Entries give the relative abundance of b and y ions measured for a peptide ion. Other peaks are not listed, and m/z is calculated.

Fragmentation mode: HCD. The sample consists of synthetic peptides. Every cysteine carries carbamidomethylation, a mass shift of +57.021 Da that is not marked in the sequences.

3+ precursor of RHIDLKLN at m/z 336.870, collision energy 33
133.0608 | 340 y1; 147.5873 | 360 b2^2+; 204.1293 | 40 b3^2+; 244.1656 | 20 y4^2+; 246.1448 | 60 y2;
261.6428 | 420 b4^2+; 294.1673 | 979 b2; 318.1848 | 30 b5^2+; 358.2211 | 10 y6^2+; 374.2398 | 120 y3;
407.2514 | 70 b3; 438.7743 | 40 b7^2+; 487.3239 | 40 y4; 522.2783 | 999 b4; 602.3508 | 50 y5;
635.3624 | 210 b5; 763.4573 | 50 b6

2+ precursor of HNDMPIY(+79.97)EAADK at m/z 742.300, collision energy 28
147.1128 | 230 y1; 252.1091 | 569 b2; 262.1397 | 330 y2; 367.1360 | 450 b3; 476.1751 | 110 b7^2+;
493.7152 | 80 y8^2+; 498.1765 | 380 b4; 986.4230 | 999 y8; 1080.3856 | 100 b8; 1117.4635 | 450 y9;
1151.4227 | 140 b9; 1222.4598 | 270 b10; 1232.4905 | 490 y10; 1337.4868 | 120 b11; 1346.5334 | 450 y11

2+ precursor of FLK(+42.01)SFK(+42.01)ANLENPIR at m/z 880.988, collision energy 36
175.1190 | 180 y1; 261.1598 | 140 b2; 288.2030 | 30 y2; 385.2558 | 340 y3; 431.2653 | 400 b3;
499.2987 | 390 y4; 518.2973 | 50 b4; 628.3413 | 150 y5; 741.4254 | 140 y6; 855.4683 | 370 y7;
926.5054 | 729 y8; 1096.6110 | 539 y9; 1243.6793 | 420 y10; 1330.7114 | 999 y11; 1500.8169 | 190 y12

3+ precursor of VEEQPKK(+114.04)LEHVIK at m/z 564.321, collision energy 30
147.1128 | 120 y1; 229.1183 | 410 b2; 260.1969 | 130 y2; 358.1609 | 50 b3; 359.2653 | 50 y3;
486.2195 | 30 b4; 490.7980 | 20 y7^2+; 496.3242 | 80 y4; 603.3719 | 779 y9^2+; 625.3668 | 60 y5;
666.8489 | 130 b10^2+; 667.4012 | 80 y10^2+; 716.3832 | 60 b11^2+; 731.9225 | 799 y11^2+; 738.4509 | 70 y6;
772.9252 | 50 b12^2+; 796.4437 | 999 y12^2+; 980.5887 | 70 y7; 1108.6837 | 10 y8; 1205.7365 | 120 y9

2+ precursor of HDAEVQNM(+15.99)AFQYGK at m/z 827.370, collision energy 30
147.1128 | 150 y1; 204.1343 | 440 y2; 253.0931 | 999 b2; 324.1302 | 220 b3; 367.1976 | 589 y3;
397.6750 | 70 b7^2+; 453.1729 | 549 b4; 471.1927 | 280 b8^2+; 495.2562 | 210 y4; 506.7113 | 90 b9^2+;
552.2413 | 410 b5; 580.2455 | 40 b10^2+; 642.3246 | 200 y5; 644.2748 | 10 b11^2+; 680.2998 | 240 b6;
713.3617 | 170 y6; 725.8065 | 30 b12^2+; 794.3428 | 180 b7; 860.3971 | 70 y7; 941.3782 | 120 b8;
974.4400 | 120 y8; 1012.4153 | 220 b9; 1102.4987 | 150 y9; 1159.4836 | 180 b10; 1201.5670 | 140 y10;
1287.5422 | 170 b11; 1330.6096 | 90 y11; 1401.6467 | 200 y12; 1450.6056 | 50 b12; 1516.6737 | 150 y13

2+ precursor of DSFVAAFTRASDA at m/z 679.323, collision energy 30
203.0663 | 90 b2; 350.1347 | 480 b3; 449.2031 | 200 b4; 520.2402 | 80 b5; 591.2773 | 20 b6;
620.2998 | 10 y6; 838.4053 | 549 y8; 839.3934 | 160 b8; 909.4424 | 999 y9; 995.4945 | 20 b9;
1008.5109 | 290 y10; 1155.5793 | 30 y11; 1268.5906 | 10 b12

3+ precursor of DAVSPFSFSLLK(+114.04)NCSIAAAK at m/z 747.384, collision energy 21
187.0713 | 180 b2; 218.1499 | 10 y2; 286.1397 | 230 b3; 289.1870 | 10 y3; 360.2242 | 10 y4;
373.1718 | 150 b4; 538.7795 | 20 y9^2+; 560.3402 | 10 y6; 595.3215 | 20 y10^2+; 695.3796 | 20 y12^2+;
720.3709 | 10 y7; 768.9138 | 30 y13^2+; 812.4298 | 40 y14^2+; 834.4138 | 30 y8; 885.9640 | 30 y15^2+;
934.4904 | 779 y16^2+; 978.0064 | 999 y17^2+; 1027.5406 | 240 y18^2+; 1076.5518 | 20 y9; 1164.5935 | 10 b11;
1189.6357 | 40 y10

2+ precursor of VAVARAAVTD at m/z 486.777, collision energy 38
134.0448 | 370 y1; 171.1128 | 839 b2; 235.0925 | 969 y2; 270.1812 | 70 b3; 284.6819 | 20 b6^2+;
320.2005 | 70 b7^2+; 334.1609 | 20 y3; 341.2183 | 30 b4; 497.3195 | 110 b5; 568.3566 | 360 b6;
632.3362 | 90 y6; 639.3937 | 829 b7; 703.3734 | 460 y7; 738.4621 | 659 b8; 802.4418 | 999 y8;
839.5098 | 40 b9; 873.4789 | 609 y9

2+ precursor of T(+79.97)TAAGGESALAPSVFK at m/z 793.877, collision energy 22
147.1128 | 120 y1; 283.0690 | 110 b2; 294.1812 | 220 y2; 354.1061 | 300 b3; 393.2496 | 60 y3;
425.1432 | 140 b4; 482.1646 | 40 b5; 577.3344 | 999 y5; 617.3273 | 150 y13^2+; 648.3715 | 709 y6;
652.8459 | 250 y14^2+; 703.3698 | 70 y15^2+; 761.4556 | 350 y7; 832.4927 | 260 y8; 919.5247 | 539 y9;
939.3819 | 50 b10; 1010.4190 | 80 b11; 1048.5674 | 470 y10; 1105.5887 | 490 y11; 1162.6102 | 649 y12;
1233.6473 | 480 y13; 1304.6844 | 80 y14

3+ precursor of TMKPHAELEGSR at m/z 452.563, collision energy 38
175.1190 | 220 y1; 233.0954 | 40 b2; 262.1510 | 30 y2; 298.1547 | 60 b5^2+; 319.1725 | 440 y3;
333.6732 | 20 b6^2+; 398.1945 | 30 b7^2+; 448.2150 | 360 y4; 449.7225 | 759 y8^2+; 498.2489 | 340 y9^2+;
561.2991 | 529 y5; 562.2964 | 170 y10^2+; 595.3021 | 30 b5; 690.3417 | 559 y6; 761.3788 | 999 y7;
898.4377 | 330 y8; 995.4905 | 280 y9

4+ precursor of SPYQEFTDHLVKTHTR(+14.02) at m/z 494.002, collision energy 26
185.0921 | 310 b2; 189.1346 | 40 y1; 214.1242 | 50 y3^2+; 264.6481 | 60 y4^2+; 290.1823 | 50 y2;
328.6956 | 40 y5^2+; 335.8699 | 190 y8^3+; 348.1554 | 70 b3; 374.2122 | 40 y9^3+; 378.2298 | 100 y6^2+;
407.8948 | 70 y10^3+; 427.2412 | 90 y3; 434.7718 | 150 y7^2+; 456.9176 | 200 y11^3+; 476.2140 | 70 b4;
499.9318 | 160 y12^3+; 503.3012 | 220 y8^2+; 528.2889 | 100 y4; 542.6180 | 230 y13^3+; 553.2329 | 60 b9^2+;
560.8147 | 110 y9^2+; 596.9724 | 999 y14^3+; 605.2566 | 50 b5; 609.7749 | 40 b10^2+; 611.3386 | 220 y10^2+;
629.3234 | 280 y15^3+; 656.3839 | 60 y5; 659.3091 | 20 b11^2+; 684.8727 | 280 y11^2+; 749.3940 | 639 y12^2+;
752.3250 | 20 b6; 755.4523 | 50 y6; 813.4233 | 110 y13^2+; 894.9550 | 20 y14^2+; 968.3996 | 20 b8